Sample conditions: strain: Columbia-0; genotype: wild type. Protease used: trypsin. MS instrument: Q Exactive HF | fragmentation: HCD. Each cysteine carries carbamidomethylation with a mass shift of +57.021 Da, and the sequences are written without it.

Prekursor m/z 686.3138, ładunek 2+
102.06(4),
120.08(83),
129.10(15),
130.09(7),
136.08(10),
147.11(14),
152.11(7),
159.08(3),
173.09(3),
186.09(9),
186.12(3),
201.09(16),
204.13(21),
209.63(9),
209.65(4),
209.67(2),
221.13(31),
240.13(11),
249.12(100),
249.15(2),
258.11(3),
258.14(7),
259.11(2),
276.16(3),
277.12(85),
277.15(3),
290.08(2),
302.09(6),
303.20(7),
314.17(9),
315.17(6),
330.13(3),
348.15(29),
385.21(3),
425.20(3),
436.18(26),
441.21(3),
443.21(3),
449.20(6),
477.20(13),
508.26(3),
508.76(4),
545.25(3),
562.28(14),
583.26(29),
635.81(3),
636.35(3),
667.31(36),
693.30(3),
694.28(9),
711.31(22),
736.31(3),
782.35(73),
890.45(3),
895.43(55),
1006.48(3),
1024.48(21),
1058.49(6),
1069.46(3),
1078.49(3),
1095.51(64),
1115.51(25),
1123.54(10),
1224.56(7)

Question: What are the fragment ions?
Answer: {"147.11": "y1 +K", "276.16": "y2 +E", "436.18": "y3 +C", "583.26": "y4 +F", "711.31": "y5 +Q", "782.35": "y6 +A", "895.43": "y7 +L", "1024.48": "y8 +E", "1095.51": "y9 +A", "1224.56": "y10 +E", "277.12": "b2 +FE", "348.15": "b3 +A", "477.20": "b4 +E", "129.10": "y1-18", "130.09": "y1-17", "258.14": "y2-18", "693.30": "y5-18", "694.28": "y5-17", "1078.49": "y9-17", "259.11": "b2-18", "249.12": "a2", "449.20": "a4", "173.09": "internal-EA-28", "201.09": "internal-EA", "290.08": "internal-CE", "314.17": "internal-AEL", "385.21": "internal-AELA", "443.21": "internal-EAEL", "102.06": "immonium E", "120.08": "immonium F"}

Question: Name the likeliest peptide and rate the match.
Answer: FEAELAQFCEK (prob. 0.99)
Apparently also in the isolation window: TFDDKEWFVGK (2+), giving y2 204.13, y3 303.20, y5 636.35, b6 736.31, b8 1069.46, y9 1123.54